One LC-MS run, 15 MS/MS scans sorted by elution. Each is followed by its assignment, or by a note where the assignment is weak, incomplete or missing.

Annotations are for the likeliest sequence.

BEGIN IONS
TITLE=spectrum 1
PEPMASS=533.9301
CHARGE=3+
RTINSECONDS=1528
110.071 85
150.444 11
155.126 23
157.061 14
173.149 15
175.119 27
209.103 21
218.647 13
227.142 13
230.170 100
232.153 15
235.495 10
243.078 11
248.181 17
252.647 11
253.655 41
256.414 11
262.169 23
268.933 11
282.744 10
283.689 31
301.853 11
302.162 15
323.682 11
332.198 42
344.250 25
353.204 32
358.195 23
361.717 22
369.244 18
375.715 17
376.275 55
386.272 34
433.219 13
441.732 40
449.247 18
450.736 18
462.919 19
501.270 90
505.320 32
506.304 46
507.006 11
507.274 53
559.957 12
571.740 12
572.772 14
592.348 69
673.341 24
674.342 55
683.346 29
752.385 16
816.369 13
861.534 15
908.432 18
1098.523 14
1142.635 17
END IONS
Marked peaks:
110.07: H immonium
230.17: whole tag
253.66: b2-NH3++
262.17: b2++
332.20: b4-H3PO4++
375.72: b5-H3PO4++
376.28: y1+
386.27: b1+
501.27: prec-H3PO4+++
505.32: y2+
506.30: b2-NH3+
592.35: y3+
752.39: y4+
908.43: y6-H3PO4+
Likeliest peptide: (tmt)-RHAS(ph)SC(cam)SEK(tmt) (95%) or (tmt)-RHASS(ph)C(cam)SEK(tmt) (5%)
The peaks do not settle the modification site.

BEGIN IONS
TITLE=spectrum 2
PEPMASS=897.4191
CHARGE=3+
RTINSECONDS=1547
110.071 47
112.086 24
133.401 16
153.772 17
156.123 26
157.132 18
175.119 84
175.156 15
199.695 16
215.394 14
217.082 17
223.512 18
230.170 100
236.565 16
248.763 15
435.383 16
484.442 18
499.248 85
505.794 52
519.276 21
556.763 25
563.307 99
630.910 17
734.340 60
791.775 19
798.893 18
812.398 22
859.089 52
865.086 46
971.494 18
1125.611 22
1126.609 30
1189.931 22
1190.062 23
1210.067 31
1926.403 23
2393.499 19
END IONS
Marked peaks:
110.07: H immonium
112.09: R-NH3 immonium
175.12: y1+
217.08: internal SE
230.17: whole tag
499.25: y9++
505.79: b5++
556.76: y10++
563.31: b6++
734.34: y14-H3PO4++
1125.61: b6+
1126.61: b6+ iso1
Likeliest peptide: (tmt)-GNK(tmt)HDDGTQS(ph)DSENAGAHRR (65%) or (tmt)-GNK(tmt)HDDGT(ph)QSDSENAGAHRR (25%)
The peaks do not settle the modification site.

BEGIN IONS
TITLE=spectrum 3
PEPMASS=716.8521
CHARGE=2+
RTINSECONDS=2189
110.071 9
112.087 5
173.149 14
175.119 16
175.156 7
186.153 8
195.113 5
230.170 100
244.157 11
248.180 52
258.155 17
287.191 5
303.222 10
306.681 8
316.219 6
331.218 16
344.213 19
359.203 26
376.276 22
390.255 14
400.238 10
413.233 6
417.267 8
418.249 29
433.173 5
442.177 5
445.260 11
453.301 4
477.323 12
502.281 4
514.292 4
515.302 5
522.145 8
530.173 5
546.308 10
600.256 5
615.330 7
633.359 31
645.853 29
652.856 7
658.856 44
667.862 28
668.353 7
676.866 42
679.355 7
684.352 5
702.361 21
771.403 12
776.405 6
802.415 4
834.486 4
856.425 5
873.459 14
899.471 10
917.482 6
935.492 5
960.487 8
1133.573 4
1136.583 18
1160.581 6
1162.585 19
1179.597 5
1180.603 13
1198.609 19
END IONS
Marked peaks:
230.17: whole tag
316.22: a1+
344.21: b1+
376.28: y1+
417.27: a2+
445.26: b2+
546.31: b3+
615.33: b4-H2O+
633.36: y3+
667.86: prec-H3PO4++
702.36: b5-H3PO4+
Likeliest peptide: (tmt)-NTTSS(ph)PC(cam)K(tmt) (60%) or (tmt)-NTTS(ph)SPC(cam)K(tmt) (40%)
The peaks do not settle the modification site.

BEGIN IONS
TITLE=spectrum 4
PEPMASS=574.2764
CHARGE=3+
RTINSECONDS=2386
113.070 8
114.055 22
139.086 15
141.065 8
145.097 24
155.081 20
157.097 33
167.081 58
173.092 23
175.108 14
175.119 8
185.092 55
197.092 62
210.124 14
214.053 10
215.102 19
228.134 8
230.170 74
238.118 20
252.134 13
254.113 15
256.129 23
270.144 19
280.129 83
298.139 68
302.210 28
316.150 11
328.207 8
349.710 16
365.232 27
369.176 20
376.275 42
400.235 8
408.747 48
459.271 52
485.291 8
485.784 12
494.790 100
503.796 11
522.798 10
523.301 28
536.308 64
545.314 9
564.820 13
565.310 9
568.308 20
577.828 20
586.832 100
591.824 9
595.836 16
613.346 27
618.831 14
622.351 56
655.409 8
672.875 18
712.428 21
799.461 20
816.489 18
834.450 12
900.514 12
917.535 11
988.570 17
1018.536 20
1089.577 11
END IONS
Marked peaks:
114.06: b1+
197.09: b2-H2O+
215.10: b2+
230.17: whole tag
298.14: b3-H2O+
302.21: y3++
316.15: b3+
365.23: y5-H3PO4++
369.18: b4-H2O+
376.28: y1+
408.75: y6-H3PO4++
459.27: y7-H3PO4++
494.79: y8-H3PO4++
568.31: y9-H3PO4++
618.83: y10-H3PO4++
816.49: y6-H3PO4+
917.54: y7-H3PO4+
988.57: y8-H3PO4+
Likeliest peptide: (ac)-ATTATM(ox)ATSGS(ph)ARK(tmt) (95%)

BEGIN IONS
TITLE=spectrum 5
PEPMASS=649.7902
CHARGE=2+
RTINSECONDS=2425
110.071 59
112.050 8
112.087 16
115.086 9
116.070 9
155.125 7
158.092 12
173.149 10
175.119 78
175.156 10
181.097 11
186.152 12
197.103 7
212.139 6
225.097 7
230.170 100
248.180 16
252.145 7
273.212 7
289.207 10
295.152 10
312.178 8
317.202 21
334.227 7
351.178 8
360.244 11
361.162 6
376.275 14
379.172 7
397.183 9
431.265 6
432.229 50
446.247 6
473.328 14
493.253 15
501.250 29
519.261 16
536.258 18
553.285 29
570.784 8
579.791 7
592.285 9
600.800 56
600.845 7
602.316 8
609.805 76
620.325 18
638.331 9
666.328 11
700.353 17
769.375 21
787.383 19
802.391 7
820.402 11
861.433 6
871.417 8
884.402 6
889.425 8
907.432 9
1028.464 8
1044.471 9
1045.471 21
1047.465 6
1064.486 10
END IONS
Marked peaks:
110.07: H immonium
112.09: R-NH3 immonium
158.09: y1-NH3+
175.12: y1+
197.10: internal SH-CO
225.10: internal SH
230.17: whole tag
289.21: a1+
295.15: y2-NH3+
312.18: y2+
317.20: b1+
379.17: internal PGSH
432.23: b2+
501.25: b3-H3PO4+
536.26: y5-NH3+
553.29: y5+
600.80: prec-H3PO4++
700.35: y6+
769.38: y7-H3PO4+
802.39: b6-H3PO4+
884.40: y8-H3PO4+
889.43: b7-H3PO4+
Likeliest peptide: (tmt)-SDS(ph)FPGSHR (95%)

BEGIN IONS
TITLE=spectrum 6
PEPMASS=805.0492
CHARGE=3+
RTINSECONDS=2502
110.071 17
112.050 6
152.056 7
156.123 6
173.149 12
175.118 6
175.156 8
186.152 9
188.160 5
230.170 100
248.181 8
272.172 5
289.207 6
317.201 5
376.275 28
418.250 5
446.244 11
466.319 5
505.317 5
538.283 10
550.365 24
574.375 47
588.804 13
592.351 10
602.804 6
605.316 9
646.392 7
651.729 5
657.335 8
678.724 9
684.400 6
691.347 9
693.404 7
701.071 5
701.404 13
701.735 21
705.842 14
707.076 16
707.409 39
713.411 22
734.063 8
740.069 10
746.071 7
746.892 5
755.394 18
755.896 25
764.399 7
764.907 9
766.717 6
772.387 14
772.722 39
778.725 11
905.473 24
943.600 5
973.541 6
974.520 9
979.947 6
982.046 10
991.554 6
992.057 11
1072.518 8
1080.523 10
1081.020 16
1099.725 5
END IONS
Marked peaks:
110.07: H immonium
230.17: whole tag
289.21: a1+
317.20: b1+
376.28: y1+
418.25: a2+
446.24: b2+
505.32: y2+
538.28: b8++
592.35: y3+
602.80: b9++
691.35: b5+
705.84: b11-H3PO4++
755.39: y11-H3PO4++
755.90: y11-H3PO4++ iso1
772.39: prec-H3PO4+++
905.47: y6+
Likeliest peptide: (tmt)-SESGTDLREHS(ph)PSESEK(tmt) (99%)

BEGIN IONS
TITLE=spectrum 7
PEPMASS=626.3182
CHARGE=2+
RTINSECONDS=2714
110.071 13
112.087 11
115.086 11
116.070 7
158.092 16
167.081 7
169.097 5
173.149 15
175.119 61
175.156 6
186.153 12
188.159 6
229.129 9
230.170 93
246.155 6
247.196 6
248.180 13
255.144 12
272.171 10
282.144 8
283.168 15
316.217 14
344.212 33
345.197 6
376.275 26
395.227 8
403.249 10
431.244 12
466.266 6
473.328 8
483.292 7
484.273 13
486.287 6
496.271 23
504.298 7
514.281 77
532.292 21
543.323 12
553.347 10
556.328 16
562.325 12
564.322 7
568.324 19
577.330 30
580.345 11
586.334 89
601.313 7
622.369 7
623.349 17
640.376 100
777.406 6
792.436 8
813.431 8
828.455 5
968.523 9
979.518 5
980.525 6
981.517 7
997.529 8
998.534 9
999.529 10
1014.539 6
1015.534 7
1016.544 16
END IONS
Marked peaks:
112.09: R-NH3 immonium
158.09: y1-NH3+
175.12: y1+
229.13: y2-NH3+
230.17: whole tag
246.16: y2+
282.14: internal PPS
316.22: a1+
344.21: b1+
395.23: internal PPSL
403.25: a2+
431.24: b2+
466.27: internal PPSLA
514.28: b3-H3PO4+
543.32: y5+
577.33: prec-H3PO4++
622.37: y6-H2O+
623.35: y6-NH3+
640.38: y6+
Likeliest peptide: (tmt)-NST(ph)PPSLAR (98%)

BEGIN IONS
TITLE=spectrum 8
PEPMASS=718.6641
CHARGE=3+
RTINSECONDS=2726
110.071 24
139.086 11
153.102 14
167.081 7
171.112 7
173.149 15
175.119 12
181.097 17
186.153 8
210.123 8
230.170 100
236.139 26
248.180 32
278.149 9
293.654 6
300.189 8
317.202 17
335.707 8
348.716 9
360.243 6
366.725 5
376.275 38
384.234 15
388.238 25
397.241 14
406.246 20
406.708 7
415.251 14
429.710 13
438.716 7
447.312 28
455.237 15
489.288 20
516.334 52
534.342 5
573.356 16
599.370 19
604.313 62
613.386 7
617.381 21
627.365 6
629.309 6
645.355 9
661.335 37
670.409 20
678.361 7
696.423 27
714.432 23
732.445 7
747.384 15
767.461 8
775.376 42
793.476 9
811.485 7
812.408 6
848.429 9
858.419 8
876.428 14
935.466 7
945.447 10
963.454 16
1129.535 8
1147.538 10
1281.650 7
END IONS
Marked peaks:
230.17: whole tag
317.20: b1+
360.24: a2+
376.28: y1+
388.24: b2+
406.25: y6-H3PO4++
406.71: y5++
447.31: y2+
455.24: y6++
489.29: b3+
516.33: y3-H3PO4+
604.31: b4+
617.38: y4-H3PO4+
661.34: b5+
714.43: y5-H3PO4+
747.38: a6+
775.38: b6+
811.49: y6-H3PO4+
812.41: y5+
848.43: a7+
858.42: b7-H2O+
876.43: b7+
935.47: a8+
945.45: b8-H2O+
963.45: b8+
1147.54: b10-H3PO4+
Likeliest peptide: (tmt)-SATDGNTSTT(ph)PPTS(ph)AK(tmt) (45%) or (tmt)-SATDGNTSTT(ph)PPT(ph)SAK(tmt) (35%) or (tmt)-SATDGNTST(ph)TPPTS(ph)AK(tmt) (10%) or (tmt)-SATDGNTST(ph)TPPT(ph)SAK(tmt) (5%)
The peaks do not settle the modification site.

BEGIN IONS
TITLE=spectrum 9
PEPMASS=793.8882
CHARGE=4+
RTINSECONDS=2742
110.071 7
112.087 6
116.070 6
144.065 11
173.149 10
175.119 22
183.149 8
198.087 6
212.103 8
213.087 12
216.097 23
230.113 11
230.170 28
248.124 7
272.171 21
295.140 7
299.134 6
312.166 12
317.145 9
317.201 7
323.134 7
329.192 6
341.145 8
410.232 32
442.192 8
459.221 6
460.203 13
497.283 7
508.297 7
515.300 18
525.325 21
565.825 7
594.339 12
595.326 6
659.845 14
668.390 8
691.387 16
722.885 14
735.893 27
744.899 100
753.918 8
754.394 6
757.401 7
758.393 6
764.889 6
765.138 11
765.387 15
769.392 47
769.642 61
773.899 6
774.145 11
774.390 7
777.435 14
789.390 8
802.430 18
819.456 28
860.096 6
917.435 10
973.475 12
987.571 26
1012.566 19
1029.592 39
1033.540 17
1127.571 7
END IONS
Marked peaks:
112.09: R-NH3 immonium
175.12: y1+
230.17: whole tag
312.17: y3-NH3+
317.20: b1+
329.19: y3+
497.28: y5+
594.34: y6+
595.33: y12++
659.85: y13++
691.39: y7+
769.39: prec-H3PO4++++
769.64: prec-H3PO4++++ iso1
774.39: y19+++
789.39: prec-H2O++++
1033.54: y11+
Likeliest peptide: (tmt)-SPS(ph)RDK(tmt)EEEEEERPGTSPPPAPGR (75%) or (tmt)-S(ph)PSRDK(tmt)EEEEEERPGTSPPPAPGR (15%)
The peaks do not settle the modification site.

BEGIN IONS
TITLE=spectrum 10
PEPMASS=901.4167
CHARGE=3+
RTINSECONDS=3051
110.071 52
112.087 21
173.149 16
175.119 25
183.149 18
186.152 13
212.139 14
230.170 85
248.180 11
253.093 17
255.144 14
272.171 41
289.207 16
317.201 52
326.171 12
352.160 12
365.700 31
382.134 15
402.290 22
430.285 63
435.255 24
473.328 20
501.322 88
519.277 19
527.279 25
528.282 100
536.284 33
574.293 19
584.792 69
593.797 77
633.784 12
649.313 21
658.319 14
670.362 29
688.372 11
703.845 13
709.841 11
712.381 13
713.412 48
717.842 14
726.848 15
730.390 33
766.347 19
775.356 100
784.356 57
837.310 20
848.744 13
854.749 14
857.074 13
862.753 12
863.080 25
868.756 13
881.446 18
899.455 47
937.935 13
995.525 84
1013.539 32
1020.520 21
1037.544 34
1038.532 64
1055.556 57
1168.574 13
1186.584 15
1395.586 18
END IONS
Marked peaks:
110.07: H immonium
112.09: R-NH3 immonium
175.12: y1+
230.17: whole tag
253.09: internal HD
255.14: y2-NH3+
272.17: y2+
289.21: a1+
317.20: b1+
326.17: internal DPL
365.70: y6++
382.13: internal DEH
402.29: a2+
430.29: b2+
435.26: b6++
473.33: a3+
501.32: b3+
519.28: y9-H2O++
527.28: b8-H3PO4++
528.28: y9++
584.79: b9-H3PO4++
633.78: b9++
649.31: b10-H3PO4++
709.84: y12-H2O++
712.38: y6-H2O+
717.84: b11-H3PO4++
730.39: y6+
775.36: b12-H3PO4++
868.76: prec-H3PO4+++
937.94: b15-H3PO4++
1037.54: y9-H2O+
1038.53: y9-NH3+
1055.56: y9+
1168.57: b9-H3PO4+
1395.59: b10+
Likeliest peptide: (tmt)-SLAPDRS(ph)DDEHDPLDNTSRPR (99%)

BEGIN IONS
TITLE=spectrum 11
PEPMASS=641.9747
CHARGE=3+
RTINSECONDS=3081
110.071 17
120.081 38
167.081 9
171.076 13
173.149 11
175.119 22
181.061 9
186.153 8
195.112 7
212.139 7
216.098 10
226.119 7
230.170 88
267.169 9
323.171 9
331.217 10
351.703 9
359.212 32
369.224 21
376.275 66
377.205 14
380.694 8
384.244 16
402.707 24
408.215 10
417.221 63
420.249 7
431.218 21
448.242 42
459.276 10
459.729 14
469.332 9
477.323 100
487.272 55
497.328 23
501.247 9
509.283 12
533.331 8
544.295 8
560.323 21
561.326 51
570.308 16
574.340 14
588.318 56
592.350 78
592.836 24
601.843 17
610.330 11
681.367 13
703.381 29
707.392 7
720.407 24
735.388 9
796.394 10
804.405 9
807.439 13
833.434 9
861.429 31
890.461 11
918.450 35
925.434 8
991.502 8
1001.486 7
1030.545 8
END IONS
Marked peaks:
120.08: F immonium
216.10: internal SQ
230.17: whole tag
331.22: a1+
351.70: y4-H2O++
359.21: b1+
376.28: y1+
459.28: a2+
477.32: y2+
487.27: b2+
560.32: a3+
570.31: b3-H2O+
574.34: y3-H2O+
588.32: b3+
592.35: y3+
703.38: y4-NH3+
707.39: a4+
720.41: y4+
735.39: b4+
804.41: b5-H3PO4+
807.44: y5+
861.43: b6-H3PO4+
918.45: b7-H3PO4+
Likeliest peptide: (tmt)-EQTFS(ph)GGTSQDTK(tmt) (99%)

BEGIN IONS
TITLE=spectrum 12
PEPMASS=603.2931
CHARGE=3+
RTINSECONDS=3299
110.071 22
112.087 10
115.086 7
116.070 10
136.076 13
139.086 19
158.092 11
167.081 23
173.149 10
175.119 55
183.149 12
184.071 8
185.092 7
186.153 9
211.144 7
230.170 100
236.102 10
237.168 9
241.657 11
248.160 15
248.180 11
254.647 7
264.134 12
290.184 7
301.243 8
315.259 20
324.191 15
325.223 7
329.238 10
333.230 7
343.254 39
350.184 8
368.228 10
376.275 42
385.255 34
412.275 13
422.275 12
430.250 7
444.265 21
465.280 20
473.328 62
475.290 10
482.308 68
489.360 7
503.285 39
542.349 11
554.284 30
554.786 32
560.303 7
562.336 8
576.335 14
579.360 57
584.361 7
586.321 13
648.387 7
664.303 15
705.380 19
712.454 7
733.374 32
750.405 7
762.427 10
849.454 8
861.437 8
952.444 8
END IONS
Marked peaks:
112.09: R-NH3 immonium
158.09: y1-NH3+
175.12: y1+
183.15: internal PI-CO
211.14: internal PI
230.17: whole tag
241.66: y4++
290.18: y5++
315.26: a1+
343.25: b1+
368.23: y3-NH3+
385.26: y3+
465.28: y4-NH3+
475.29: a2+
482.31: y4+
503.29: b2+
562.34: y5-NH3+
576.34: a3+
579.36: y5+
586.32: b3-H2O+
648.39: y6-H3PO4+
705.38: a4+
733.37: b4+
762.43: y7-H3PO4+
849.45: y8-H3PO4+
861.44: b5+
Likeliest peptide: (tmt)-IC(cam)TEQSNS(ph)PPPIR (98%)

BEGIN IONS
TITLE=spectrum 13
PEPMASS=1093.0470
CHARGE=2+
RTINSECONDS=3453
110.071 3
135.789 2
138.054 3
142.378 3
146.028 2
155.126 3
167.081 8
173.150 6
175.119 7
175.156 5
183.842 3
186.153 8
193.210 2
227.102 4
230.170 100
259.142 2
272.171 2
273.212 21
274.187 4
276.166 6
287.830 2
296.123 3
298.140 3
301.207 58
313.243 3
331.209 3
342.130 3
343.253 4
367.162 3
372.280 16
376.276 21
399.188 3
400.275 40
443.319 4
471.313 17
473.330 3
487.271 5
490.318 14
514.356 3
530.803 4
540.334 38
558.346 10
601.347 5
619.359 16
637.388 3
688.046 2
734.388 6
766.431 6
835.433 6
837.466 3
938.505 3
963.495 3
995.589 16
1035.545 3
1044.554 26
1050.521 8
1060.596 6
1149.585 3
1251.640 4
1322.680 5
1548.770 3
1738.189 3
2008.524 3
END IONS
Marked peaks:
227.10: internal PE
230.17: whole tag
273.21: a1+
298.14: internal PEA
301.21: b1+
372.28: a2+
376.28: y1+
399.19: internal PEAT
400.28: b2+
443.32: a3+
471.31: b3+
490.32: y2+
540.33: b4-H3PO4+
601.35: y3-H2O+
619.36: y3+
637.39: b5-H3PO4+
734.39: y4+
766.43: b6-H3PO4+
835.43: y5+
837.47: b7-H3PO4+
938.51: b8-H3PO4+
963.50: y6+
1050.52: y7+
1149.59: y8+
Likeliest peptide: (tmt)-AVAS(ph)PEATVSQTDENK(tmt) (95%)

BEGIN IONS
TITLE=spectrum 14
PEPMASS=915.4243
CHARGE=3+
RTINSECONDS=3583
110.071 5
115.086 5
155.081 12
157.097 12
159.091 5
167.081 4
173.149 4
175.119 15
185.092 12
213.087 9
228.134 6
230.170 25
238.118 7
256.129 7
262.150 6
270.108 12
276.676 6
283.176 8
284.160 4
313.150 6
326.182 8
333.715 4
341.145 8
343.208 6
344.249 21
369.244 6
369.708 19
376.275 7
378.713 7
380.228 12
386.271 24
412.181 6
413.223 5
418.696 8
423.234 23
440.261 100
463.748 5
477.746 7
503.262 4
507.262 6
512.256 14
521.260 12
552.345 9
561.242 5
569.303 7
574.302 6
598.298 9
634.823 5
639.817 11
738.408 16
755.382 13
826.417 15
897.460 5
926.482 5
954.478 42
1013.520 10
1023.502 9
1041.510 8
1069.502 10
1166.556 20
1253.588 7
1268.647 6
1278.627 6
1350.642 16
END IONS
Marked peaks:
155.08: internal PG
157.10: internal SP-CO
159.09: W immonium
167.08: internal SP-H2O
175.12: y1+
185.09: internal SP
213.09: internal PD
230.17: whole tag
238.12: internal PGT-H2O
256.13: internal PGT
270.11: internal PDG
276.68: b3-H3PO4++
326.18: y3-NH3+
341.15: internal PDGA
343.21: y3+
369.71: b5-H3PO4++
386.27: b1+
412.18: internal PDGAA
413.22: b6-H3PO4++
418.70: b5++
423.23: y4-NH3+
440.26: y4+
477.75: y9++
521.26: b8-H3PO4++
552.35: b3-H3PO4+
561.24: b8-H2O++
569.30: y5+
598.30: b10-H3PO4++
738.41: b5-H3PO4+
755.38: y6+
826.42: y7+
897.46: y8+
954.48: y9+
1041.51: b8-H3PO4+
1069.50: y10+
1166.56: y11+
1253.59: y12+
1350.64: y13+
Likeliest peptide: (tmt)-RPS(ph)ADSESPGTPSPDGAAWEPPAR (99%)

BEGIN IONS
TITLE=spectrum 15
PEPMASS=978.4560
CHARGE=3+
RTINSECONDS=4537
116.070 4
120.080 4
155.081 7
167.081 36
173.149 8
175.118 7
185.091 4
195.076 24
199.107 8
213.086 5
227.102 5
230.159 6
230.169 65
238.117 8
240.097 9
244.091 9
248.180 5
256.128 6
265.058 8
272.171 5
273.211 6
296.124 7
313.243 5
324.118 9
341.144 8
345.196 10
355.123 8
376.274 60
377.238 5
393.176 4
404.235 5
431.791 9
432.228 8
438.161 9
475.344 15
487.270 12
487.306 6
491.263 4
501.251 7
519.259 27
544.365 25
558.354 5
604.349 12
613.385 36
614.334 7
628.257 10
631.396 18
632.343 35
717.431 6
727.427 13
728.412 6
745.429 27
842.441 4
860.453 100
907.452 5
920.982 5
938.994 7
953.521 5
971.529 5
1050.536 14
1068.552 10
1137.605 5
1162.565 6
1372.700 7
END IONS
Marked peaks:
155.08: internal PG
185.09: internal DP-CO
199.11: internal PE-CO
213.09: internal DP
227.10: internal PE
230.17: whole tag
238.12: internal PGT-H2O
244.09: internal QD
256.13: internal PGT
265.06: internal PS(ph)
341.14: internal PEN
345.20: b1+
376.27: y1+
404.24: a2+
432.23: b2+
475.34: y2+
491.26: a3+
501.25: b3-H2O+
519.26: b3+
544.37: y3-H3PO4+
604.35: a4+
614.33: b4-H2O+
628.26: internal PGTEQD
631.40: y4-H3PO4+
632.34: b4+
717.43: a5+
745.43: b5+
842.44: b6-H2O+
860.45: b6+
971.53: y7-H3PO4+
Likeliest peptide: (tmt)-DSSIIDPGTEQDLPS(ph)PENSS(ph)VK(tmt) (70%) or (tmt)-DSSIIDPGT(ph)EQDLPSPENSS(ph)VK(tmt) (25%)
The peaks do not settle the modification site.

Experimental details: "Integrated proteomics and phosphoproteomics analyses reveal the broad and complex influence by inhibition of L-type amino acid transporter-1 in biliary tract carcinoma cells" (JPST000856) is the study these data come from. Organism: Homo sapiens. The sample: strain: HuCCT1; material: biliary tract cancer cells; extract: IMAC phosphopeptide enrichment. The peptides result from digestion with trypsin. Instrument = Q Exactive.